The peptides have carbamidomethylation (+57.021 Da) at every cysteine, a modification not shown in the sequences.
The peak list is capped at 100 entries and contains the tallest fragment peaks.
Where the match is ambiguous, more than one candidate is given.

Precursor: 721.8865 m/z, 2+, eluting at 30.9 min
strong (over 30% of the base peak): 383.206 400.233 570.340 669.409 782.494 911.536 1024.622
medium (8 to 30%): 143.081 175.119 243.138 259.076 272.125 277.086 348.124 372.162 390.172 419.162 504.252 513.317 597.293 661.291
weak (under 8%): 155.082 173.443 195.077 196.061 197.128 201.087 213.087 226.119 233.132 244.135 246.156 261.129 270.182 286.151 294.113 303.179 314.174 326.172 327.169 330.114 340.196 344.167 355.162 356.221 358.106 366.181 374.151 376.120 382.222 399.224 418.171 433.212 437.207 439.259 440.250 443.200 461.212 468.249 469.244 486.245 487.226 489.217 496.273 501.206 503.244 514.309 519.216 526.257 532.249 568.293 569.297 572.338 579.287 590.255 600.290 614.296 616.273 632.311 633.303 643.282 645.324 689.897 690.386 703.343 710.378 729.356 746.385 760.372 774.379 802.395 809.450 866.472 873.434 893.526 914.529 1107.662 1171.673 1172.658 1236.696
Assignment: AAEM(ox)LELVGIPGAR
Posterior probability: 99%
Elemental formula: C62H107N17O20S
Intensity explained: 83%
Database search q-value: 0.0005
Protein: ABC transporter, ATP-binding protein (oppD2, D5RBV0)
Protein positions: 135-148
Organism: Fusobacterium nucleatum
Residues the ladder does not order: none
Ion assignments: 143.081 b2 | 155.082 int(PG) | 175.119 y1 | 201.087 int(AE) | 226.119 int(PGA) | 233.132 int(M(ox)L-CO) | 246.156 y2 | 259.076 int(EM(ox)-H2O) | 261.129 int(M(ox)L) | 270.182 int(LVG) | 272.125 b3 | 277.086 int(EM(ox)) | 286.151 y3-NH3 | 303.179 y3 | 330.114 int(AEM(ox)-H2O) | 348.124 int(AEM(ox)) | 355.162 b4-CH4SO | 356.221 int(LEL) | 372.162 int(EM(ox)L-H2O) | 382.222 y4-H2O | 383.206 y4-NH3 | 390.172 int(EM(ox)L) | 399.224 int(ELVG) | 400.233 y4 | 419.162 b4 | 461.212 int(AEM(ox)L) | 468.249 b5-CH4SO | 504.252 a5 | 513.317 y5 | 519.216 int(EM(ox)LE) | 532.249 b5 | 570.340 y6 | 597.293 b6-CH4SO | 643.282 b6-H2O | 661.291 b6 | 669.409 y7 | 689.897 prec-CH4SO++ | 710.378 b7-CH4SO | 746.385 a7 | 774.379 b7 | 782.494 y8 | 809.450 b8-CH4SO | 866.472 b9-CH4SO | 893.526 y9-H2O | 911.536 y9 | 1024.622 y10 | 1107.662 y11-CH4SO | 1236.696 y12-CH4SO

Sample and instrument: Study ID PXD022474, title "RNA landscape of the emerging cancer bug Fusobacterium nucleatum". The sample was sourced from Fusobacterium nucleatum subsp. nucleatum ATCC 23726. Proteins alkylated, acetone precipitated and trypsin digested; peptides desalted and analysed by nano LC-MS/MS on an Orbitrap Fusion with PicoView ion source. Experimental condition: strain: ATCC 23726. The proteins had been digested by trypsin. Note that the data were acquired on Orbitrap Fusion with HCD fragmentation.